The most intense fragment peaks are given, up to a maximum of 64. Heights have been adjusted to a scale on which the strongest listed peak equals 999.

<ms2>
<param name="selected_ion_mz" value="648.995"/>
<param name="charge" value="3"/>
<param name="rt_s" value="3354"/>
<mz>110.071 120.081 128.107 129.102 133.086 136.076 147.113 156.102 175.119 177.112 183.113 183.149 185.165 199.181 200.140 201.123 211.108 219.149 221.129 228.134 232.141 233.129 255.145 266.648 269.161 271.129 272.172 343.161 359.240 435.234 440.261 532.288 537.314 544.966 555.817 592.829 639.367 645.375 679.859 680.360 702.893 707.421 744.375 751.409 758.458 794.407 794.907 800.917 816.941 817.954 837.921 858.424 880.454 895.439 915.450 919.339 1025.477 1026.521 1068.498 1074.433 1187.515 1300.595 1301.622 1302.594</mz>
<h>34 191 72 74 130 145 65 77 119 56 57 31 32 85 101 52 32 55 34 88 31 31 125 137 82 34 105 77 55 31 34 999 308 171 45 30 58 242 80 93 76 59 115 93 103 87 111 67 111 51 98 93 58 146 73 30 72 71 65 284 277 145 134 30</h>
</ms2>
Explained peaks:
| m/z | ion |
|---|---|
| 128.107 | a1 |
| 136.076 | Y immonium |
| 156.102 | b1 |
| 175.119 | y1 |
| 255.145 | y2-NH3 |
| 266.648 | y4++ |
| 271.129 | b2 |
| 272.172 | y2 |
| 435.234 | y3 |
| 532.288 | y4 |
| 645.375 | y5 |
| 758.458 | y6 |
| 794.407 | y14++ |
| 794.907 | y14++ M+1 |
| 837.921 | y15++ |
| 895.439 | y16++ |
| 1074.433 | b10 |
| 1187.515 | b11 |
| 1300.595 | b12 |
Suggested sequence: (ac)-LDSGASRDDDLLLPYPR
Certainty: very strong, 99%
Other candidates: none in contention
Modifications: acetylation on the N-terminus | Formula: C84H133N23O30 | Monoisotopic mass: 1943.9589 Da | Protein: N-acetylglucosamine-1-phosphodiester alpha-N-acetylglucosaminidase (NAGPA, Q9UK23) | Position in protein: 26-42 | Precursor neutral mass: 1943.963 Da

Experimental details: Biological source: Homo sapiens. Method used for fragmentation: HCD.